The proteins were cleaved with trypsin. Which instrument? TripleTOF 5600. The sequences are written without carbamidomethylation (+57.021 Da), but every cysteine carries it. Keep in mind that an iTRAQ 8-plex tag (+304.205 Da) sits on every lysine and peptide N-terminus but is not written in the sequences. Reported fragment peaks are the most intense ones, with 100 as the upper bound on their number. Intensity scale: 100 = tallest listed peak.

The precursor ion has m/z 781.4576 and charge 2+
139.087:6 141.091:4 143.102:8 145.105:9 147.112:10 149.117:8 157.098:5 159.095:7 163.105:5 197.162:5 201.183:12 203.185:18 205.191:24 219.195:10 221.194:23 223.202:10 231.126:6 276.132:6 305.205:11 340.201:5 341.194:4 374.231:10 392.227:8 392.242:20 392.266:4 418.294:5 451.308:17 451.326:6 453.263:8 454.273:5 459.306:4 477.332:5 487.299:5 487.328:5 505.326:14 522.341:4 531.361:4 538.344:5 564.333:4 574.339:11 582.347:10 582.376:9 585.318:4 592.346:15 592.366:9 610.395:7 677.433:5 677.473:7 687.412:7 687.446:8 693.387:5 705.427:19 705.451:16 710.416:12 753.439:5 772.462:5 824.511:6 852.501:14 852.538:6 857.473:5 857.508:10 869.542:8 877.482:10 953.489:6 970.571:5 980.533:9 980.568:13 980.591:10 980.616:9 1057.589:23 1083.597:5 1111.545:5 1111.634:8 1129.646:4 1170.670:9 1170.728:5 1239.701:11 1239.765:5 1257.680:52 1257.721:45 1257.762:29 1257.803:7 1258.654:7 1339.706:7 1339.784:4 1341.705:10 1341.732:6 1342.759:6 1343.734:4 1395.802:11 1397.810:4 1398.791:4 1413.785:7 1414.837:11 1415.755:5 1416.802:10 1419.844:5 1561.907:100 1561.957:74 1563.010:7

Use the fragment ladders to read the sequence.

Precursor (2+) at m/z 781.4576: neutral mass 1560.901 Da.

With water plus a proton (19.018) as the starting point, the y ladder from the C-terminus reads:
y1 451.326: +432.308 = K(+304.21)
y2 582.347: +131.021 = M
y3 710.416: +128.069 = Q
y4 857.473: +147.057 = F
y5 970.571: +113.098 = L/I
y6 1057.589: +87.018 = S
y7 1170.670: +113.081 = L/I
From the final y ion to the full peptide (MH+): 391.24 = S with the terminal +304.21

In the b series, reading runs from the N-terminus and begins at a proton (1.007):
b1 392.242: +391.235 = S with the terminal +304.21
b2 505.326: +113.084 = L/I
b3 592.366: +87.040 = S
b4 705.451: +113.085 = L/I
b5 852.501: +147.050 = F
b6 980.568: +128.067 = Q
Last b ion to whole peptide (MH+, less water): 563.33 = a gap that may be K(+304.21) + M (this step gives no order)

The peptide SISLFQMK is the match, with a theoretical mass of 1560.916 Da. Caveat: nothing in these steps tells L from I.

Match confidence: 99%
Peak annotations:
- 1561.907: precursor+
- 1057.589: y6+
- 392.242: b1+
- 705.451: b4+
- 505.326: b2+
- 852.501: b5+
- 980.568: b6+
- 710.416: y3+
- 582.347: y2+
- 592.366: b3+
- 1170.670: y7+
- 687.446: b4-H2O+
- 1111.634: b7+
- 824.511: a5+
- 451.326: y1+
- 970.571: y5+
- 477.332: a2+
- 693.387: y3-NH3+
- 857.473: y4+
- 772.462: precursor-H2O++
- 487.328: b2-H2O+